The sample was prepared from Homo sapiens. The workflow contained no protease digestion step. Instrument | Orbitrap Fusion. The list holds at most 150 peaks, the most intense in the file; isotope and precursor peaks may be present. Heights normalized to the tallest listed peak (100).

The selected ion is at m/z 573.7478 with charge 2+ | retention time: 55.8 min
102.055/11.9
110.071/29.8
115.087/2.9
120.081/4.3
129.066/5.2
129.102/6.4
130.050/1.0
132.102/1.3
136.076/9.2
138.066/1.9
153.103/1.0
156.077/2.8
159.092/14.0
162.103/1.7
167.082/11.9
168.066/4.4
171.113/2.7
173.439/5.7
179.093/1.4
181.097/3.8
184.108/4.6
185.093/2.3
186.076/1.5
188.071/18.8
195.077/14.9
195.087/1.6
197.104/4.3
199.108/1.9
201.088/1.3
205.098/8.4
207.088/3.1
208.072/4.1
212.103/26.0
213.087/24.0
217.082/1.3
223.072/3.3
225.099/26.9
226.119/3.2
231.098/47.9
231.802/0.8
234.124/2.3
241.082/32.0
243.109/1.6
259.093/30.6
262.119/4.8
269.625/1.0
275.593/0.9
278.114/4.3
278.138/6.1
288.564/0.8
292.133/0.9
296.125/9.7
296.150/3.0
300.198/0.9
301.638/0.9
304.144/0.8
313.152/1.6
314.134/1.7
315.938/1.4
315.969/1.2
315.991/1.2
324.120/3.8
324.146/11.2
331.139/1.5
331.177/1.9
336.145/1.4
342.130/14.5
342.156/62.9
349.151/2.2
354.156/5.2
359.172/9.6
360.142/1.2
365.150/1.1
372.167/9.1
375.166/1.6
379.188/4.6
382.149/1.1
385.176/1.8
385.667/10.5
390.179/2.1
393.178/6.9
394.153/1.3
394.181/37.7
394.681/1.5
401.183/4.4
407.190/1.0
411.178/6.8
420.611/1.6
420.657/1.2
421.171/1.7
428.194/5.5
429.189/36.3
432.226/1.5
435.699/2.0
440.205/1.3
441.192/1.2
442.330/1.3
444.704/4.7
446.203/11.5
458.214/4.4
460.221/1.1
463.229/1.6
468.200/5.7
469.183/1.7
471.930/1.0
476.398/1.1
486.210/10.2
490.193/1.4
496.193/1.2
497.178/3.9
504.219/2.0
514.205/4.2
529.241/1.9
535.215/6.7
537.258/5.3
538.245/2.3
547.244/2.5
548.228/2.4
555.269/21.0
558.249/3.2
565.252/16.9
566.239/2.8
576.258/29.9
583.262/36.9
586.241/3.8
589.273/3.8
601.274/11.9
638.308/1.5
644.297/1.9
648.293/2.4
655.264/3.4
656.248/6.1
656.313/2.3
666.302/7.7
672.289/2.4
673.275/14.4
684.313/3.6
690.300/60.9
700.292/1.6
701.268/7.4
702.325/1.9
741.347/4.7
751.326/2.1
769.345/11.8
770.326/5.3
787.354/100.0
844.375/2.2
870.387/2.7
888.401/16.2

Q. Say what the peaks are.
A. 205.098 (y1), 342.156 (y2), 429.189 (y3), 576.258 (y4), 690.300 (y5), 787.354 (y6), 394.181 (y6^2), 888.401 (y7), 444.704 (y7^2), 259.093 (b2), 360.142 (b3), 324.146 (y2-H2O), 411.178 (y3-H2O), 558.249 (y4-H2O), 672.289 (y5-H2O), 673.275 (y5-NH3), 769.345 (y6-H2O), 770.326 (y6-NH3), 385.176 (y6-H2O^2), 385.667 (y6-NH3^2), 870.387 (y7-H2O), 435.699 (y7-H2O^2), 241.082 (b2-H2O), 342.130 (b3-H2O), 700.292 (b6-H2O), 102.055 (a1), 231.098 (a2), 171.113 (internal TP-CO), 181.097 (internal TP-H2O), 184.108 (internal PN-CO), 197.104 (internal SH-CO), 199.108 (internal TP), 207.088 (internal SH-H2O), 212.103 (internal PN), 225.099 (internal SH), 234.124 (internal NF-CO), 262.119 (internal NF), 313.152 (internal TPN), 331.139 (internal NFS-H2O), 349.151 (internal NFS), 354.156 (internal FSH-H2O), 359.172 (internal PNF), 372.167 (internal FSH), 446.203 (internal PNFS), 460.221 (internal TPNF), 486.210 (internal NFSH), 583.262 (internal PNFSH), 110.071 (imm. H), 120.081 (imm. F), 159.092 (imm. W), 394.681 (y6^2+i)

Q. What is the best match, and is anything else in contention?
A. EETPNFSHW - 0.99

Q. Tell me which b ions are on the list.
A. b2 and b3.

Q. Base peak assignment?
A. What appears at m/z 787.354 is y6, namely the last 6 residues (PNFSHW), charge 1+.